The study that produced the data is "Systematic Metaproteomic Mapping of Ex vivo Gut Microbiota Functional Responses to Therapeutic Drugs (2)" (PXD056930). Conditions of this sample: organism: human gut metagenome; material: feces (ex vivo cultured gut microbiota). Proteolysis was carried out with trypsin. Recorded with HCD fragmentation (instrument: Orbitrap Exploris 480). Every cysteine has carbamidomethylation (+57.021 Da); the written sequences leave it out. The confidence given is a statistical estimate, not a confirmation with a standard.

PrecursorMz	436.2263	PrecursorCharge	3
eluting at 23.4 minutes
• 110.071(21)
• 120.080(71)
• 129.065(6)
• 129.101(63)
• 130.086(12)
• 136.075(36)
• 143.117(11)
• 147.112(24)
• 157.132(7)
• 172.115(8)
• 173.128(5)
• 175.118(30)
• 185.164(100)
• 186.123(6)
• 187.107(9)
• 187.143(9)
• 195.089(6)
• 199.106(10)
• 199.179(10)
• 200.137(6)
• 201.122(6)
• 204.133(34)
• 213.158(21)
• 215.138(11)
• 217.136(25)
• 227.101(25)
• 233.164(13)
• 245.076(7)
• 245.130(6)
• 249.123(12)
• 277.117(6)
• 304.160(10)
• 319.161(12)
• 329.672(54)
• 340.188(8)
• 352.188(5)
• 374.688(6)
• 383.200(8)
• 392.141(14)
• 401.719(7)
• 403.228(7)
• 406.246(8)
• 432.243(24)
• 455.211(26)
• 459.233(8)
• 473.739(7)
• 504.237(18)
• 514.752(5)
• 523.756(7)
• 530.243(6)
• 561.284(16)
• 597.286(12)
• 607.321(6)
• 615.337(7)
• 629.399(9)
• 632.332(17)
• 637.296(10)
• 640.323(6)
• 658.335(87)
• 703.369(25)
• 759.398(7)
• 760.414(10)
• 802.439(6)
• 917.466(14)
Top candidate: IFEDVAKAEER
Certainty: almost certain
Modified residues: none; Calculated monoisotopic mass: 1305.6565 Da; Backbone bonds with an ion: 9 of 10; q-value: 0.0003; Measured neutral mass: 1305.657 Da; Residues the ladder does not order: A8-E9
Peak labels: 120.080: F immonium; 175.118: y1; 233.164: a2; 304.160: y2; 352.188: y6 2+; 392.141: internal FED; 401.719: y7 2+; 459.233: y8 2+; 504.237: y4; 514.752: y9-H2O 2+; 523.756: y9 2+; 597.286: y10 2+; 632.332: y5; 703.369: y6; 802.439: y7; 917.466: y8